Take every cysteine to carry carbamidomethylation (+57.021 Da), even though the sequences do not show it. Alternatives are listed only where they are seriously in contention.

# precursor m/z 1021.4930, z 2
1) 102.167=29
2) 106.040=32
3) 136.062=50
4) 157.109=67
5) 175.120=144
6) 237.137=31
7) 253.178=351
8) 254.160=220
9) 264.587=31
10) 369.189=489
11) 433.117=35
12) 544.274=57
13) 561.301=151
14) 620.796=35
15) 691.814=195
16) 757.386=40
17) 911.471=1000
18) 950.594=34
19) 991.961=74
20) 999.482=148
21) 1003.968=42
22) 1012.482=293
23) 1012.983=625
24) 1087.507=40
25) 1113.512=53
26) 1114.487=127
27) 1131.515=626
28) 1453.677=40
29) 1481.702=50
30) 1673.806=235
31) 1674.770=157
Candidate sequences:
1) RPDCTLATTDHNVPTTSR, probability 90%
Precursor error: +3.3 ppm
Explained intensity: 80%
Backbone bonds with an ion: 7 of 17
Organism: Neurospora crassa
Observed mass: 2040.971 Da
Peak assignments: [(157.11, "y1-H2O"), (175.12, "y1"), (237.14, "b2-NH3"), (254.16, "b2"), (369.19, "b3"), (544.27, "y5-NH3"), (561.30, "y5"), (691.81, "b12++"), (757.39, "y14++"), (911.47, "y8"), (1012.48, "precursor-H2O++"), (1012.98, "precursor-NH3++"), (1113.51, "b10-H2O"), (1114.49, "b10-NH3"), (1131.52, "b10"), (1481.70, "b13"), (1673.81, "y15")]

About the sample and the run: The sample comes from Neurospora crassa. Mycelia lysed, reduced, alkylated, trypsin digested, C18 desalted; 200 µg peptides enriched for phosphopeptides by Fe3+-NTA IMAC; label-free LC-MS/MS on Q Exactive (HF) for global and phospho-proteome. Recorded for this sample: strain: FGSC 2489; genotype: wild type; medium: Vogel's salts, pre-grown on 2% sucrose; treatment: D-xylose; dose: 2 mM; time: 2 minute. The digest was prepared with trypsin.